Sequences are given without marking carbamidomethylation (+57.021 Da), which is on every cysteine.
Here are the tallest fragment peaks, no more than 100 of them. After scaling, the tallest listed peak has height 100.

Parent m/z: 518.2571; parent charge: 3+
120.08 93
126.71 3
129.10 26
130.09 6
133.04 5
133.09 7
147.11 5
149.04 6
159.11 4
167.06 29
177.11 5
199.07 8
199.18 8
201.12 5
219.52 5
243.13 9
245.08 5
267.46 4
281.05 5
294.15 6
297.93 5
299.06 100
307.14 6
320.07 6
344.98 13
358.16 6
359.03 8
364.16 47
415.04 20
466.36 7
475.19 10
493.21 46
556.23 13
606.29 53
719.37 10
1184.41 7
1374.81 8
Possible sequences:
  ESLEDLFIIEGCK | 0.70
  ESLEDLFILEGCK | 0.30
Mass alone cannot separate the I and L versions.
Observed mass: 1551.749 Da
Fragment assignments for the leading candidate: 120.08 is immonium F | 129.10 is y1-H2O | 130.09 is y1-NH3 | 133.04 is immonium C(cam) | 147.11 is y1 | 199.07 is b2-H2O | 201.12 is int SL | 243.13 is int LE | 245.08 is int ED | 307.14 is y2 | 358.16 is int LED | 364.16 is y3 | 475.19 is y4-H2O | 493.21 is y4 | 556.23 is b5-H2O | 606.29 is y5 | 719.37 is y6

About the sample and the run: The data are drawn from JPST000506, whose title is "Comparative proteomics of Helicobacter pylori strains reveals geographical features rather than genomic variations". Recorded for this sample: organism: Helicobacter pylori. Protease used: trypsin.